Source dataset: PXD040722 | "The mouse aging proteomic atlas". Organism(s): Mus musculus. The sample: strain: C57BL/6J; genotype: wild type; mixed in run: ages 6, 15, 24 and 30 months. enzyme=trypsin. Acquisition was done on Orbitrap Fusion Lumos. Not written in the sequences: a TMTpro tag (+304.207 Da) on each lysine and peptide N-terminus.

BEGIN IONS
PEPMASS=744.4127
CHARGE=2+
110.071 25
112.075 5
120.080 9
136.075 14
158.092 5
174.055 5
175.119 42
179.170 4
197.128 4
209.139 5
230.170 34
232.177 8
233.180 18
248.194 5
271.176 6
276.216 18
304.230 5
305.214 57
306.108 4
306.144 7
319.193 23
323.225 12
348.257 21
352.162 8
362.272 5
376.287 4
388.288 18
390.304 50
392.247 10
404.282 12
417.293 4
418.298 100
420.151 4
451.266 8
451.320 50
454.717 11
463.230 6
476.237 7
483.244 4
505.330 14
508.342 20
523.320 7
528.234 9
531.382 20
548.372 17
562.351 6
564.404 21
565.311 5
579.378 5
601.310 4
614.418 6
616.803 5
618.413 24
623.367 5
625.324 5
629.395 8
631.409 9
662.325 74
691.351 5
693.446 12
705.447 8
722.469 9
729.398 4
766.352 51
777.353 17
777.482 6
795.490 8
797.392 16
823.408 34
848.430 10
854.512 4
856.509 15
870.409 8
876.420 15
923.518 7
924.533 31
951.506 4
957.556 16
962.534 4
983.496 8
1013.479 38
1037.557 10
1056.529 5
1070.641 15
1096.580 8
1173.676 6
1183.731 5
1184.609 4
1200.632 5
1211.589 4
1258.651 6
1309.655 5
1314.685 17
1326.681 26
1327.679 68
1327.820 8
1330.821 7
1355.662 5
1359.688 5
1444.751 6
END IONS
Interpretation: SLISW[Dioxidation]NYLR
Estimated confidence: very likely
PTMs: dioxidation on W5; Molecular formula: C62[13C]7H107N15[15N]2O19; Calculated mass: 1486.8105 Da; Error: +0.3 ppm; Share of listed intensity explained: 20%; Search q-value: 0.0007; Source protein: Microtubule-actin cross-linking factor 1, isoforms 1/2/3/4 (Macf1, Q9QXZ0); Residues whose order the peaks leave open: none
Ion assignments: 305.214 -> cleaved tag | 766.352 -> y5-NH3 | 175.119 -> y1 | 618.413 -> b3 | 505.330 -> b2 | 136.075 -> imm(Y) | 1037.557 -> b6 | 392.247 -> b1 | 1096.580 -> y8 | 870.409 -> y6 | 451.266 -> y3 | 705.447 -> b4 | 983.496 -> y7 | 923.518 -> b5 | 271.176 -> y2-NH3 | 1200.632 -> b7 | 565.311 -> y4 | 158.092 -> y1-NH3 | 483.244 -> y7-H2O++